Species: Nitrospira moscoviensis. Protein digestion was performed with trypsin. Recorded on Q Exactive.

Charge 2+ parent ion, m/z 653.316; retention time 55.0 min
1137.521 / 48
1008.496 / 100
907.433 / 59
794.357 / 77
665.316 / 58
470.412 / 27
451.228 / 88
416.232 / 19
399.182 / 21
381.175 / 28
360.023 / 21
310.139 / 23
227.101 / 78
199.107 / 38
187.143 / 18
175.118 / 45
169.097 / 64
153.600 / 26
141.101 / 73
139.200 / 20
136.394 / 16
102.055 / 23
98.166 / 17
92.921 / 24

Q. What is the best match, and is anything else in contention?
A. APETIEVDFER
Probability: 99%

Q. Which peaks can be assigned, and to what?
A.
E immonium: 102.055
a2: 141.101
b2: 169.097
y1: 175.118
internal PE-CO: 199.107
internal PE: 227.101
b4-H2O: 381.175
b4: 399.182
y3: 451.228
y5: 665.316
y6: 794.357
y7: 907.433
y8: 1008.496
y9: 1137.521

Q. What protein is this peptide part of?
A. Plastocyanin-like domain-containing protein (NITMOv2_3660, A0A0K2GHG0), residues 1246 to 1256.

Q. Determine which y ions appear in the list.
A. y1, y3, y5, y6, y7, y8 and y9.

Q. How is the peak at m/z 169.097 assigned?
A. The peak at m/z 169.097 is assigned to b2, which represents the first 2 residues (AP), charge 1+.

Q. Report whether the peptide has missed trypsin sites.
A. None present.